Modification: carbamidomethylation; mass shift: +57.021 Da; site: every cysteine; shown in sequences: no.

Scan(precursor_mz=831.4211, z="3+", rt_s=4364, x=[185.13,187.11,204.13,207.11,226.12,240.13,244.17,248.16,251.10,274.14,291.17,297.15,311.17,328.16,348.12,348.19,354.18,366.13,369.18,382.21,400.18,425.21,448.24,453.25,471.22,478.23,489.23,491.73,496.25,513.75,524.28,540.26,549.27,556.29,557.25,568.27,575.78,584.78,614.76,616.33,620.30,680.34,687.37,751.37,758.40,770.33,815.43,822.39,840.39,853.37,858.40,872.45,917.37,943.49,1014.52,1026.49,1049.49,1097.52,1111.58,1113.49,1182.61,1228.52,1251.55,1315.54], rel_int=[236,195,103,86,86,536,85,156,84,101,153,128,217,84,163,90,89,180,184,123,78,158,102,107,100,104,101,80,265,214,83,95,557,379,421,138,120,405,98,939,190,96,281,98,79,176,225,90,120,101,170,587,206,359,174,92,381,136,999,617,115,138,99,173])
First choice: SVSSGAGSGPAPAAAAAAPAAGGAAPAAETK (prob. 99%)
PTMs: none | Elemental formula: C104H170N32O39 | Theoretical neutral mass: 2491.2303 Da | Precursor mass error: +4.5 ppm | Explained intensity: 51% | Backbone bonds with an ion: 17 of 30 | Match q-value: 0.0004 | Protein match: Large ribosomal subunit protein P1 (rplp-1, P91913) | Observed mass: 2491.241 Da | Stretches of unproven order: S1-V2, S4-A6, G7-A11, P12-A13, P26-A27, A28-E29, T30-K31
Labelled peaks:
| m/z | ion |
|---|---|
| 248.16 | y2 |
| 448.24 | y4 |
| 616.33 | y6 |
| 687.37 | y7 |
| 758.40 | y8 |
| 815.43 | y9 |
| 872.45 | y10 |
| 943.49 | y11 |
| 1014.52 | y12 |
| 1111.58 | y13 |
| 556.29 | y13²⁺ |
| 1182.61 | y14 |
| 187.11 | b2 |
| 274.14 | b3 |
| 489.23 | b6 |
| 858.40 | b11 |
| 1026.49 | b13 |
| 1097.52 | b14 |
| 400.18 | b5-H2O |
| 471.22 | b6-H2O |
| 840.39 | b11-H2O |
| 226.12 | internal-GPA |
| 240.13 | internal-APA |
| 297.15 | internal-PAAG |
| 311.17 | internal-APAA |
| 354.18 | internal-PAAGG |
| 369.18 | internal-PAAE |

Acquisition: Organisms in this study: Caenorhabditis elegans and Homo sapiens. Digestion protease: trypsin. Fragmentation was carried out by HCD, with Q Exactive HF as the instrument.